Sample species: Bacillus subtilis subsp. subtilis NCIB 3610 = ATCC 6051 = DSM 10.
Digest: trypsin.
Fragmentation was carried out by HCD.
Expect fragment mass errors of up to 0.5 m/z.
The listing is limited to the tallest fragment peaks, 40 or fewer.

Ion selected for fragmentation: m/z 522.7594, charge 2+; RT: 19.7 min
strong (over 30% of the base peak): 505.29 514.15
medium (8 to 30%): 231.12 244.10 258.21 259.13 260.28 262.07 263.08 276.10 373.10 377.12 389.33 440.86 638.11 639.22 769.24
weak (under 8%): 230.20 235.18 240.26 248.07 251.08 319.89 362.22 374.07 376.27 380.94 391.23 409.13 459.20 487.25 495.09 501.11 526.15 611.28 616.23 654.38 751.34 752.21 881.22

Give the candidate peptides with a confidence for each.
QFDQHLEK
Confidence: almost certain

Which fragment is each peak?
248.07 a(2) | 258.21 b(2)-H2O or y(2)-H2O | 276.10 y(2) or b(2) | 373.10 b(3)-H2O | 389.33 y(3) | 391.23 b(3) | 501.11 b(4)-H2O | 514.15 parent-H2O 2+ | 526.15 y(4) | 638.11 b(5)-H2O | 639.22 b(5)-NH3 | 654.38 y(5) | 769.24 y(6) or b(6) | 881.22 b(7)-NH3

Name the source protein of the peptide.
Phosphoserine phosphatase RsbU (rsbU, P40399), residues 258 to 265.

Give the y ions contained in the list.
y3, y4 and y5.

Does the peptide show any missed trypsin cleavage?
There are none.